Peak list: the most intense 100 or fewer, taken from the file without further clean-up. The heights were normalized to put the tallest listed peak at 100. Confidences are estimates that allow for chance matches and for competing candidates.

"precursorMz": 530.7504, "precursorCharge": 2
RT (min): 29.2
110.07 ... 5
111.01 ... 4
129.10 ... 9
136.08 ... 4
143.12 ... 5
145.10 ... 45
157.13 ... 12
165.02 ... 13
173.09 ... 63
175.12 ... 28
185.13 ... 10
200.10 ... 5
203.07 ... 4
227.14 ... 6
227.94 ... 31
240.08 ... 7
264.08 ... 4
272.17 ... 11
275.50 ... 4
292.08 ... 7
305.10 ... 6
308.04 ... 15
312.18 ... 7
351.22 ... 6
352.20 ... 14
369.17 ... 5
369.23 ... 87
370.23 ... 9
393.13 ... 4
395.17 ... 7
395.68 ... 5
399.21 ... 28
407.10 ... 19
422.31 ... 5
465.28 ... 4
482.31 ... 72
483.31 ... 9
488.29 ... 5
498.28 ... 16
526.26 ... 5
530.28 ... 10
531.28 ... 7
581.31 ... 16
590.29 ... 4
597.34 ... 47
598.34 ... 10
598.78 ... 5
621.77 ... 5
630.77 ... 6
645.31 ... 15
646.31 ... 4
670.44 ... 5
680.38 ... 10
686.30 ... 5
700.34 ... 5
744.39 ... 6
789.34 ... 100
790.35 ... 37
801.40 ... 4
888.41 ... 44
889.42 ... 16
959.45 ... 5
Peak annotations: y(1) +R 175.12, y(2) +P 272.17, y(3) +P 369.23, y(5) +LD 597.34, y(6) +M(+15.99) 744.39, y(7) +G 801.40, b(7) 789.34, y(3)-18 351.22, y(3)-17 352.20, y(3) 13C 370.23, y(5) 13C 598.34, b(7) 13C 790.35
Assignment: C(+57.02)VGM(+15.99)LDPPR
Confidence in the match: 95%
Elemental formula: C43H73N13O14S2 | Intensity explained: 37% | Cleavages seen: 6 of 8 | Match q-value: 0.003 | Specificity: one end was not made by the enzyme

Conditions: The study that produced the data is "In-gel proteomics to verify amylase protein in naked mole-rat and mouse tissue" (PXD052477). Organisms in this study: Mus musculus and Heterocephalus glaber. The sample: extract: in-gel tryptic digest. The peptides result from digestion with trypsin. Instrument used: Orbitrap Exploris 480. Fragmentation used: HCD.